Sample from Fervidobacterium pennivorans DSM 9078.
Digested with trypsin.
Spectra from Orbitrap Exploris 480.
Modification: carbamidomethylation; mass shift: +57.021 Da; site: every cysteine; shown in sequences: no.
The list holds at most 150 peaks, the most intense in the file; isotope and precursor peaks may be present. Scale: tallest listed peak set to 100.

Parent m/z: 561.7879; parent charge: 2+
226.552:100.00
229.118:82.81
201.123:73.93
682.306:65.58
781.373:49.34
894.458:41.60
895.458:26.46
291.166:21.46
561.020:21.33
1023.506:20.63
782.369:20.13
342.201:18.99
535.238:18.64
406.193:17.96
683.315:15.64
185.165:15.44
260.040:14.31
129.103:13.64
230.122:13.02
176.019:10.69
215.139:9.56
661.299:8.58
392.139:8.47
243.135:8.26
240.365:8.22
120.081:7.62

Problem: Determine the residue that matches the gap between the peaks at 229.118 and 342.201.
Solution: The match is leucine or isoleucine (L/I): gap 113.083, residue mass 113.084.

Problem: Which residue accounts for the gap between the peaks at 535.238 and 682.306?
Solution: Measured gap 147.068 versus residue mass 147.068: a match to phenylalanine (F).

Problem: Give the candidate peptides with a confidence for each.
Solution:
1. VELVFEDGSK 99%

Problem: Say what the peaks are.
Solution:
120.081	Imm-F
129.103	y1-H2O
201.123	a2
215.139	internal-EL-CO
229.118	b2
230.122	b2 iso1
243.135	internal-EL
291.166	y3
342.201	b3
406.193	y4
535.238	y5
682.306	y6
683.315	y6 iso1
781.373	y7
894.458	y8
895.458	y8 iso1
1023.506	y9

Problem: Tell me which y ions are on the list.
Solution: y3, y4, y5, y6, y7, y8 and y9.

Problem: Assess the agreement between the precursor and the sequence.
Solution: The error is +0.7 ppm, given a calculated m/z of 561.7875.

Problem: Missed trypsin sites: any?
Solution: None.